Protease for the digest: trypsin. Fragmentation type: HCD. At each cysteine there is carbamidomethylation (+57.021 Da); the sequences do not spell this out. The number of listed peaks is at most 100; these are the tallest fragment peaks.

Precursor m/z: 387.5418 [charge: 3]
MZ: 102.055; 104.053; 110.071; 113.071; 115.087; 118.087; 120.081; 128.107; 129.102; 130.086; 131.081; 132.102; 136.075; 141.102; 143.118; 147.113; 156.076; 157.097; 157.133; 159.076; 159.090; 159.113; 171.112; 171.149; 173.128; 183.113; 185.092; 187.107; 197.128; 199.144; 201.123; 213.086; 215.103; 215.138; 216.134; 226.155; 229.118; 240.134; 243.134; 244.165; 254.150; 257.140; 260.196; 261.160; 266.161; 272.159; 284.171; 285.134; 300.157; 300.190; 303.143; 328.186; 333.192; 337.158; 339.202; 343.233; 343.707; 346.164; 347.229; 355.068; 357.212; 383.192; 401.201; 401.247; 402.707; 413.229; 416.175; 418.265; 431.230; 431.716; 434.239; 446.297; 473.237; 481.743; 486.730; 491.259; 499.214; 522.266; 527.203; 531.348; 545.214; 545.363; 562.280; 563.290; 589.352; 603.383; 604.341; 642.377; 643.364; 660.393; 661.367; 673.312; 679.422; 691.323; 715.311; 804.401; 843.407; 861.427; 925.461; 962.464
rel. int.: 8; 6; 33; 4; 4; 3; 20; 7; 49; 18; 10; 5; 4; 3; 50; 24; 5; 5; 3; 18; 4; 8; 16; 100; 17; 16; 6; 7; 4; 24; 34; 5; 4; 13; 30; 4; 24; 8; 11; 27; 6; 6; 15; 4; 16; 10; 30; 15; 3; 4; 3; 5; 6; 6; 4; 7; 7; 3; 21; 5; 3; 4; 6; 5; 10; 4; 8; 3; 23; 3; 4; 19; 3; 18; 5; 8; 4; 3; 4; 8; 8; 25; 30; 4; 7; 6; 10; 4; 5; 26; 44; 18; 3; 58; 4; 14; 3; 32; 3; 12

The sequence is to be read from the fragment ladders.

The precursor appears at m/z 387.5418 with charge 3+; its neutral mass is 1159.604 Da.

y series, C-terminal end first, starting from the mass of water plus a proton (19.018):
y1 147.113: +128.095 = K
y2 284.171: +137.058 = H
y4 562.280: +278.109 = possibly D + Y, or F + M (order not shown)
y5 691.323: +129.043 = E
y6 804.401: +113.078 = L/I
y7 861.427: +57.026 = G
MH+ minus the last y ion: 299.18 = a gap, not read here

The b series is read from the N-terminus and starts from a proton (1.007):
b2 199.144: +198.137 = a gap consistent with V + V
b3 300.190: +101.046 = T
b4 357.212: +57.022 = G

Putting the steps together: (198.137 Da)TGLE(278.109 Da)HK. This is not a full sequence. L is written for L/I.

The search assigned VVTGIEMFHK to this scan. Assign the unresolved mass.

198.137 = VV (calculated 198.137)
278.109 = MF (calculated 278.109)
Whole peptide: calculated 1159.606 Da, measured 1159.604.

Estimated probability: 0.99
Identified fragments: [(102.055, "immonium E"), (104.053, "immonium M"), (110.071, "immonium H"), (120.081, "immonium F"), (129.102, "y1-H2O"), (130.086, "y1-NH3"), (147.113, "y1"), (171.149, "a2"), (199.144, "b2"), (254.150, "internal TGI-H2O"), (266.161, "y2-H2O"), (272.159, "internal TGI"), (284.171, "y2"), (300.157, "internal GIE"), (300.190, "b3"), (337.158, "y5-H2O++"), (339.202, "b4-H2O"), (346.164, "y5++"), (357.212, "b4"), (401.201, "internal TGIE"), (402.707, "y6++"), (413.229, "y3-H2O"), (416.175, "internal MFH"), (481.743, "y8++"), (522.266, "y9-H2O++"), (545.214, "internal EMFH"), (562.280, "y4"), (673.312, "y5-H2O"), (691.323, "y5"), (804.401, "y6"), (861.427, "y7")]